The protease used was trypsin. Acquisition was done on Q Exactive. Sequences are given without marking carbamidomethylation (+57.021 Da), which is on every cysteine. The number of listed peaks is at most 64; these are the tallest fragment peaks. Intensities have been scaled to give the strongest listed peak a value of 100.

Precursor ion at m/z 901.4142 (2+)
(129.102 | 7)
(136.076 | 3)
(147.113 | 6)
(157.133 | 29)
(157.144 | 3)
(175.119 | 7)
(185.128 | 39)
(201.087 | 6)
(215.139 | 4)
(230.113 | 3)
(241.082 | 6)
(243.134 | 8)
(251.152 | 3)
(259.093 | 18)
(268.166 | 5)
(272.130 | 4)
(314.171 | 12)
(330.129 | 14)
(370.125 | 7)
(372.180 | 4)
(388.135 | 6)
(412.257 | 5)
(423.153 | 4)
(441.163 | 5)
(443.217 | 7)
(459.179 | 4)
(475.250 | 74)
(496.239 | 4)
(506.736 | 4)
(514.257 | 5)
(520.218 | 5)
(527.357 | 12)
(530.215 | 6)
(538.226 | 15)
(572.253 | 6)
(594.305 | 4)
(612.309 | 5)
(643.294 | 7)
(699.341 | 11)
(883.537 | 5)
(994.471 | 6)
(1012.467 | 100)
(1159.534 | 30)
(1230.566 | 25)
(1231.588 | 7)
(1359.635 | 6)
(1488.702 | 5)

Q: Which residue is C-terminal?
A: Lysine (K)

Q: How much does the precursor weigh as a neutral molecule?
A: The m/z less the proton mass (1.00728), all multiplied by 2, is 1800.814 Da.

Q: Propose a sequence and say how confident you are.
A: ALEEEAFPSESHPGSSK
Probability: 0.99

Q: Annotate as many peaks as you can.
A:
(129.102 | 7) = y1-H2O
(136.076 | 3) = none
(147.113 | 6) = y1
(157.133 | 29) = a2
(157.144 | 3) = none
(175.119 | 7) = none
(185.128 | 39) = b2
(201.087 | 6) = int EA
(215.139 | 4) = int LE-CO
(230.113 | 3) = none
(241.082 | 6) = int EE-H2O
(243.134 | 8) = int LE
(251.152 | 3) = none
(259.093 | 18) = int EE
(268.166 | 5) = none
(272.130 | 4) = none
(314.171 | 12) = b3
(330.129 | 14) = int EEA
(370.125 | 7) = int EEE-H2O
(372.180 | 4) = none
(388.135 | 6) = int EEE
(412.257 | 5) = none
(423.153 | 4) = none
(441.163 | 5) = none
(443.217 | 7) = b4
(459.179 | 4) = none
(475.250 | 74) = y5
(496.239 | 4) = none
(506.736 | 4) = y10^2+
(514.257 | 5) = none
(520.218 | 5) = none
(527.357 | 12) = none
(530.215 | 6) = none
(538.226 | 15) = int PSESH
(572.253 | 6) = b5
(594.305 | 4) = y6-H2O
(612.309 | 5) = y6
(643.294 | 7) = b6
(699.341 | 11) = y7
(883.537 | 5) = none
(994.471 | 6) = y10-H2O
(1012.467 | 100) = y10
(1159.534 | 30) = y11
(1230.566 | 25) = y12
(1231.588 | 7) = none
(1359.635 | 6) = y13
(1488.702 | 5) = none